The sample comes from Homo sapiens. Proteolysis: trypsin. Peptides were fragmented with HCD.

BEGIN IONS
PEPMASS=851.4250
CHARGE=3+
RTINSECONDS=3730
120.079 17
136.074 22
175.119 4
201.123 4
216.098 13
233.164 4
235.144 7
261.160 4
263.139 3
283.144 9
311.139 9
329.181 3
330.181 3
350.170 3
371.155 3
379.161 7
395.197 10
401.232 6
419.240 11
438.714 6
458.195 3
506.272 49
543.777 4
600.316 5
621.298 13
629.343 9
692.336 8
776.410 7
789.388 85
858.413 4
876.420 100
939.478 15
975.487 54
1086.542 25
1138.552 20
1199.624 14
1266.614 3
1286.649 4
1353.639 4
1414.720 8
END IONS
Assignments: {"175.119": "y1", "419.240": "y3", "506.272": "y4", "621.298": "y5", "692.336": "y6", "789.388": "y7", "395.197": "y7^2", "876.420": "y8", "438.714": "y8^2", "975.487": "y9", "1138.552": "y10", "1266.614": "y11", "1353.639": "y12", "401.232": "b3", "629.343": "b5", "776.410": "b6", "939.478": "b7", "1086.542": "b8", "543.777": "b8^2", "1199.624": "b9", "600.316": "b9^2", "1286.649": "b10", "1414.720": "b11", "858.413": "y8-H2O", "201.123": "int LS", "216.098": "int SQ", "233.164": "int FL-CO", "235.144": "int YV-CO", "261.160": "int FL", "263.139": "int YV", "283.144": "int FY-CO", "311.139": "int FY", "329.181": "int LSQ", "350.170": "int YVS", "371.155": "int SPAD", "379.161": "int SQY", "120.079": "imm(F)", "136.074": "imm(Y)"}
Putative peptide: IMRVEFYFLSQYVSPADSPFR (confidence 99%)
PTMs: none
Molecular formula: C120H174N28O32S
Monoisotopic mass: 2551.2570 Da
Precursor mass error: -1.5 ppm
Intensity explained: 99%
From protein: Transferrin receptor protein 2 (TFR2, Q9UP52)
Location: 710-730
Organism: Homo sapiens
Order not shown by the fragments: I1-R3, V4-E5, P19-F20